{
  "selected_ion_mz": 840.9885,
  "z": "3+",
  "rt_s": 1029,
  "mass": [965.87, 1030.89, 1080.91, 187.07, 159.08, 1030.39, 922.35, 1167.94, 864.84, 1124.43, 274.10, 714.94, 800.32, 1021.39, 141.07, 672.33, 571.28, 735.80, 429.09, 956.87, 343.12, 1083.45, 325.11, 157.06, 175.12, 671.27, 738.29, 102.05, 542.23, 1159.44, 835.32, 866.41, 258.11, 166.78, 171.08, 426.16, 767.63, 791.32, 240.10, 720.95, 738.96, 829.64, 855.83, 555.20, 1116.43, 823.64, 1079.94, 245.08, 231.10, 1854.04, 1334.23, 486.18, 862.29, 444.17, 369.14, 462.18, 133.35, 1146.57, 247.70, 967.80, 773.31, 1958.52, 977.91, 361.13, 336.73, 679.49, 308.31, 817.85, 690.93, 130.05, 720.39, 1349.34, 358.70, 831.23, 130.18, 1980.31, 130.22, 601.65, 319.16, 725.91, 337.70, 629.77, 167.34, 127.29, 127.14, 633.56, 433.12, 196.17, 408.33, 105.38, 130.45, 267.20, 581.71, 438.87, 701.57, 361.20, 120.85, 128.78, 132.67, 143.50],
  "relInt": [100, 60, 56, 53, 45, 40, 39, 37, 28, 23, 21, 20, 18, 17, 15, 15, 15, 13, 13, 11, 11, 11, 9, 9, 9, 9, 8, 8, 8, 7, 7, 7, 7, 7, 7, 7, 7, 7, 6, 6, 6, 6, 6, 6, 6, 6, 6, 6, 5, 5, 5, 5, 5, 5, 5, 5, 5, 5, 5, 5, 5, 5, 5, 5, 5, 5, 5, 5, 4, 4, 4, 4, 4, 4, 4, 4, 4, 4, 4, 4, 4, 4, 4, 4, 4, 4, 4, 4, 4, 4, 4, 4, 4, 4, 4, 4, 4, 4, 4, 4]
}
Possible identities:
#1 GESSTESDEEEEEGC[Carbamidomethyl]GHTHC[Carbamidomethyl]VR	99%
Modifications: carbamidomethylation on C15 and carbamidomethylation on C20; Molecular formula: C95H145N31O46S2; Calculated mass: 2519.9401 Da; Precursor mass error: +1.4 ppm; Matched intensity: 66%; Precursor neutral mass: 2519.944 Da
Ions assigned: 102.05 (immonium E); 159.08 (a2); 175.12 (y1); 187.07 (b2); 231.10 (internal-TE); 245.08 (internal-DE); 274.10 (b3); 343.12 (b4-H2O); 361.13 (b4); 444.17 (b5-H2O); 462.18 (b5); 542.23 (y9(2+)); 571.28 (y4); 671.27 (y11(2+)); 672.33 (y5); 735.80 (y12(2+)); 791.32 (y13-H2O(2+)); 800.32 (y13(2+)); 835.32 (parent-NH3(3+)); 855.83 (y14-H2O(2+)); 864.84 (y14(2+)); 866.41 (y7); 922.35 (y15(2+)); 956.87 (y16-H2O(2+)); 965.87 (y16(2+)); 1021.39 (y17-H2O(2+)); 1030.39 (y17(2+)); 1030.89 (y17(2+) isotope); 1080.91 (y18(2+)); 1083.45 (y9); 1124.43 (y19(2+)); 1159.44 (y20-NH3(2+)); 1167.94 (y20(2+))

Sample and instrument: The sample originates from Homo sapiens. Sample details: clinical group: histologically normal; time: adult; material: adrenal gland; extract: basic reversed-phase peptide fractionation; method: basic reversed-phase fractionation, LTQ Orbitrap Velos; fraction: 22. Fragmentation: HCD.